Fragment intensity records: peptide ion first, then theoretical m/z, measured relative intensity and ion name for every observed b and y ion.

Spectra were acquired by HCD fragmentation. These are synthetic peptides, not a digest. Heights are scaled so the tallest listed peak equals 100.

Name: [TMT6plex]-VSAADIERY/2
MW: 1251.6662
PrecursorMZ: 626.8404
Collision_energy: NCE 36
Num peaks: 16
182.0812 3 y1
329.2386 15 b1
338.1823 14 y2
416.2707 8 b2
467.2249 2 y3
487.3078 10 b3
536.3034 9 b8^2+
558.3448 10 b4
580.3090 49 y4
673.3718 100 b5
695.3359 3 y5
766.3730 4 y6
786.4559 18 b6
837.4101 5 y7
915.4985 17 b7
924.4421 31 y8

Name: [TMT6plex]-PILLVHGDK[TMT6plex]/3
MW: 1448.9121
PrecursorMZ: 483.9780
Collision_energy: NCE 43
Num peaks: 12
327.2230 2 b1
343.1952 27 y4^2+
376.2757 46 y1
440.3070 57 b2
491.3027 13 y2
548.3242 73 y3
553.3911 100 b3
666.4752 54 b4
685.3831 18 y4
765.5436 10 b5
784.4515 3 y5
897.5355 1 y6

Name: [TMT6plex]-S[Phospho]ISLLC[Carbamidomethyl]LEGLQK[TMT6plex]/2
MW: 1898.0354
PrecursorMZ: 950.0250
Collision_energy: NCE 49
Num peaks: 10
376.2757 100 y1
397.1686 52 b1
504.3343 49 y2
510.2526 4 b2
617.4184 15 y3
674.4398 37 y4
710.3687 4 b4
803.4824 10 y5
823.4528 3 b5
916.5665 5 y6

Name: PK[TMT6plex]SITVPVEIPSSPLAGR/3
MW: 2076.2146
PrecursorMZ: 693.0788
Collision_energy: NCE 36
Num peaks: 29
175.1190 19 y1
228.1626 2 b2^2+
232.1404 1 y2
257.1608 1 y5^2+
271.6786 9 b3^2+
303.1775 1 y3
328.2206 3 b4^2+
378.7445 7 b5^2+
392.7192 7 y8^2+
428.2787 4 b6^2+
455.3179 8 b2
476.8051 6 b7^2+
513.3143 8 y5
542.3500 12 b3
600.3464 6 y6
655.4340 10 b4
687.3784 14 y7
756.4817 20 b5
784.4312 100 y8
855.5501 32 b6
897.5153 16 y9
1026.5579 19 y10
1051.6713 2 b8
1125.6262 6 y11
1180.7139 6 b9
1222.6790 38 y12
1293.7980 2 b10
1321.7474 1 y13
1422.7952 2 y14

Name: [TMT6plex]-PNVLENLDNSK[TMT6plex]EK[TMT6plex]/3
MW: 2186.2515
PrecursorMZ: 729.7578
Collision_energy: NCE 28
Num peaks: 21
376.2757 24 y1
431.7917 2 y3^2+
441.2659 7 b2
475.3078 12 y4^2+
505.3183 5 y2
532.3292 100 y5^2+
540.3343 12 b3
589.8427 7 y6^2+
646.3847 5 y7^2+
653.4184 7 b4
703.4062 12 y8^2+
767.9275 7 y9^2+
782.4610 10 b5
824.4695 12 y10^2+
841.9775 2 b11^2+
874.0037 5 y11^2+
896.5039 5 b6
906.4988 10 b12^2+
931.0252 2 y12^2+
1009.5880 2 b7
1124.6149 17 b8

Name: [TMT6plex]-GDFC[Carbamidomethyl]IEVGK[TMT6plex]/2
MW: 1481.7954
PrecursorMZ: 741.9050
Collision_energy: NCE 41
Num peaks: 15
287.1917 13 b1
376.2757 20 y1
402.2186 100 b2
433.2972 46 y2
532.3656 33 y3
549.2870 25 b3
661.4082 21 y4
709.3177 76 b4
774.4922 11 y5
822.4017 24 b5
934.5229 8 y6
951.4443 62 b6
1050.5127 9 b7
1081.5913 6 y7
1107.5342 4 b8

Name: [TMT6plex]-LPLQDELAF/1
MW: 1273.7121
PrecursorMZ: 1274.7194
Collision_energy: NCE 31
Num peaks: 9
343.2543 100 b1
440.3070 12 b2
553.3911 29 b3
681.4497 30 b4
796.4766 81 b5
925.5192 88 b6
932.4724 30 y8
1038.6033 72 b7
1109.6404 58 b8